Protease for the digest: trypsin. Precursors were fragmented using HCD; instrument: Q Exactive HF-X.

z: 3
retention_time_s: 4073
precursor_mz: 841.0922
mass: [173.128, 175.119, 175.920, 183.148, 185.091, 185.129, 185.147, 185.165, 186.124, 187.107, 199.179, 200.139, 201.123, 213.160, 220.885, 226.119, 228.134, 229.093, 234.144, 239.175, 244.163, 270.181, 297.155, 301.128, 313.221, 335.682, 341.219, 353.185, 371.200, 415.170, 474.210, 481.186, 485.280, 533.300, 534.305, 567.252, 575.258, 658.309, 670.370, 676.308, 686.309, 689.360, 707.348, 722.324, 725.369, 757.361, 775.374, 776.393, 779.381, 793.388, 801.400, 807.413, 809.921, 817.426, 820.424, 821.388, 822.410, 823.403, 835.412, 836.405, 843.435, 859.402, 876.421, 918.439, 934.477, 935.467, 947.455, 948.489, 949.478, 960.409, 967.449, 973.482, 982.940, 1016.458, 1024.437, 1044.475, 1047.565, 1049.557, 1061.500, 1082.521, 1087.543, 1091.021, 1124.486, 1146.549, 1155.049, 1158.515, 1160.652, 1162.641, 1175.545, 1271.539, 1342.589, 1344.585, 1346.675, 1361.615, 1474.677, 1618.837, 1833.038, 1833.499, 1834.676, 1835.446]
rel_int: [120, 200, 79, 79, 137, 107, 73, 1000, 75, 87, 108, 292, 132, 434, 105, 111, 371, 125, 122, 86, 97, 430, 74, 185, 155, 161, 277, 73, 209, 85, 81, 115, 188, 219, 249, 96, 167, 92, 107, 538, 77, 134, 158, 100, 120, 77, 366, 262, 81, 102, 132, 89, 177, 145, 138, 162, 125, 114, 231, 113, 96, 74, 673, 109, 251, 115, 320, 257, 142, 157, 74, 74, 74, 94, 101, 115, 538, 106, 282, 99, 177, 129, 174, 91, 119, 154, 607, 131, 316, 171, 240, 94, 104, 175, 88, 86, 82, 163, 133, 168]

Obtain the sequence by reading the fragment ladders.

Charge 3+ and m/z 841.0922 put the neutral mass of the precursor at 2520.255 Da.

y series read C-terminus first; origin at water plus a proton (19.018):
y2 234.144: +215.126 = a gap that could be K + S
y3 371.200: +137.056 = H
y4 474.210: +103.010 = C
y5 575.258: +101.048 = T
y6 676.308: +101.050 = T
y7 775.374: +99.066 = V
y8 876.421: +101.047 = T
y9 947.455: +71.034 = A
y10 1061.500: +114.045 = N
y11 1175.545: +114.045 = N
y12 1361.615: +186.070 = W
What remains between the final y ion and the whole peptide (MH+)? 1159.65 = an unread stretch

For the b series, read from the N-terminus and start from a proton (1.007):
b2 213.160: +212.153 = a gap that could be L/I + V
b3 270.181: +57.021 = G
b4 341.219: +71.038 = A
b? 821.388: +480.169 = an unread stretch
b? 934.477: +113.089 = L/I
b? 1047.565: +113.088 = L/I
b? 1160.652: +113.087 = L/I

So far the sequence reads [gap 212.153]GA[gap 480.169]LLLWNNATVTTCH[gap 215.126], with masses in place of the unread parts. Each L may be isoleucine.

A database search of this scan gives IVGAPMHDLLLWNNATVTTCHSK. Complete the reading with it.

- IV: calculated 212.152, observed 212.153
- PMHD: calculated 480.179, observed 480.169
- SK: calculated 215.127, observed 215.126
The whole peptide comes to 2520.262 Da, against 2520.255 measured.

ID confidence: very high
Peak labels:
185.165: a2+
876.421: y8+
1160.652: b11+
1047.565: b10+
676.308: y6+
213.160: b2+
270.181: b3+
228.134: internal-VGA
775.374: y7+
947.455: y9+
1175.545: y11+
1061.500: y10+
341.219: b4+
934.477: b9+
835.412: precursor-NH3+++
371.200: y3+
301.128: internal-WN
1361.615: y12+
575.258: y5+
821.388: b8+
707.348: internal-PMHDLL
313.221: a4+
1158.515: y11-NH3+
201.123: internal-TV
1091.021: y19++
229.093: y4-NH3++
234.144: y2+
173.128: internal-TV-CO
1155.049: y21++
481.186: internal-PMHD
1044.475: y10-NH3+
226.119: internal-GAP
1082.521: y19-NH3++
1344.585: y12-NH3+
658.309: y6-H2O+
1146.549: y21-NH3++
415.170: internal-WNN
474.210: y4+
757.361: y7-H2O+
859.402: y8-NH3+